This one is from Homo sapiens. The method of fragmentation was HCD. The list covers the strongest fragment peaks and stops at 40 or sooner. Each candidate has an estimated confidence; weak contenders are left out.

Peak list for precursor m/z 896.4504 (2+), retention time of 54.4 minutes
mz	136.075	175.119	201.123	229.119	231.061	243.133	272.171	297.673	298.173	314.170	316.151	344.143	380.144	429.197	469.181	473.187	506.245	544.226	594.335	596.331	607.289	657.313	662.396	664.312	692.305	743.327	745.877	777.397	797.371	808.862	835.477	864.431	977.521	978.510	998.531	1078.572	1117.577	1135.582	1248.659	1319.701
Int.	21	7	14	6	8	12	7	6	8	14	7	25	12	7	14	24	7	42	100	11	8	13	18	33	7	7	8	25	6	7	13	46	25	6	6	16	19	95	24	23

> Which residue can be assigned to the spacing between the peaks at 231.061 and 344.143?
For a gap of 113.082, the match is leucine or isoleucine (L/I), with residue mass 113.084.

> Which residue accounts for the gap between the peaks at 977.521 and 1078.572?
They sit 101.051 apart, and that matches threonine (T) (residue mass 101.048).

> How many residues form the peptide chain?
17 amino acid residues.

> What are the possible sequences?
{"DDLEALGTLSLGTTEEK": "almost certain"}

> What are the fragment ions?
506.25 y4, 607.29 y5, 664.31 y6, 777.40 y7, 864.43 y8, 977.52 y9, 1078.57 y10, 1135.58 y11, 1248.66 y12, 1319.70 y13, 231.06 b2, 344.14 b3, 473.19 b4, 544.23 b5, 657.31 b6, 1117.58 y11-H2O, 797.37 b8-H2O, 316.15 a3, 201.12 LS internal, 229.12 DL internal, 243.13 LE internal, 314.17 LEA internal, 429.20 DLEA internal

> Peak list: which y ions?
y4, y5, y6, y7, y8, y9, y10, y11, y12 and y13.